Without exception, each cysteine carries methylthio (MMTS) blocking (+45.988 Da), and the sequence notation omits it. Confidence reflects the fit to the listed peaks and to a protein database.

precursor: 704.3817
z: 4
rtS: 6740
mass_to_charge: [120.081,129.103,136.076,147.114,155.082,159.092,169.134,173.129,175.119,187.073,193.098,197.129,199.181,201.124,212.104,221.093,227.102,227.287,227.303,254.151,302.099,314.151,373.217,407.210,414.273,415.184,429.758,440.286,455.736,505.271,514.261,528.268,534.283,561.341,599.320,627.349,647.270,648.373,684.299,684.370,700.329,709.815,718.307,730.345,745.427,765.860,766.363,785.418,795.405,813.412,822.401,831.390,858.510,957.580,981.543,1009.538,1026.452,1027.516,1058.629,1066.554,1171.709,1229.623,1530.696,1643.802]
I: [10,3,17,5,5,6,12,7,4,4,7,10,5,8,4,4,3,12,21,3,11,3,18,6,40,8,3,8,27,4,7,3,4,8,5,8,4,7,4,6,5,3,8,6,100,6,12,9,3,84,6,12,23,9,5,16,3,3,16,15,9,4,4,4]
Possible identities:
- ILREDGEPVGYN(+0.98)DALITVLPSFPGIK [very likely]
Modified residues: deamidation on N12
Elemental formula: C129H204N30O40
Backbone bonds with an ion: 18 of 25
Observed mass: 2813.498 Da
Marked peaks:
m/z 147.114: y1
m/z 414.273: y4
m/z 561.341: y5
m/z 648.373: y6
m/z 745.427: y7
m/z 373.217: y7 2+
m/z 858.510: y8
m/z 429.758: y8 2+
m/z 957.580: y9
m/z 1058.629: y10
m/z 1171.709: y11
m/z 627.349: b5
m/z 684.370: b6
m/z 813.412: b7
m/z 407.210: b7 2+
m/z 455.736: b8 2+
m/z 1009.538: b9
m/z 505.271: b9 2+
m/z 1066.554: b10
m/z 1229.623: b11
m/z 730.345: b13 2+
m/z 765.860: b14 2+
m/z 1643.802: b15
m/z 822.401: b15 2+
m/z 129.103: y1-H2O
m/z 795.405: b7-H2O
m/z 199.181: a2
m/z 785.418: a7
m/z 981.543: a9
m/z 155.082: internal PG
m/z 169.134: internal PV-CO
m/z 173.129: internal TV-CO
m/z 187.073: internal GE
m/z 193.098: internal GY-CO
m/z 197.129: internal PV
m/z 201.124: internal TV
m/z 221.093: internal GY
m/z 227.102: internal EP
m/z 254.151: internal PVG
m/z 302.099: internal EDG
m/z 415.184: internal N(+0.98)DAL
m/z 514.261: internal LRED
m/z 599.320: internal PSFPGI
m/z 647.270: internal PVGYN(+0.98)D
m/z 120.081: immonium F
m/z 136.076: immonium Y

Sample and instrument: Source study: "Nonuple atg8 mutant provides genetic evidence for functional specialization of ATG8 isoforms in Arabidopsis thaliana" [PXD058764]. The sample analysed here came from Arabidopsis thaliana. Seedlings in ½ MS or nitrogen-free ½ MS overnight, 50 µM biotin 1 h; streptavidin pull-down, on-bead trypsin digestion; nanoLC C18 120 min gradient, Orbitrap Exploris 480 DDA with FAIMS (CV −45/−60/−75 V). The sample: strain: Col-0; material: seedlings, 7-day-old; extract: streptavidin pull-down of biotinylated proteins, on-bead trypsin digest. Digested with trypsin. Which instrument and fragmentation? Orbitrap Exploris 480 and HCD.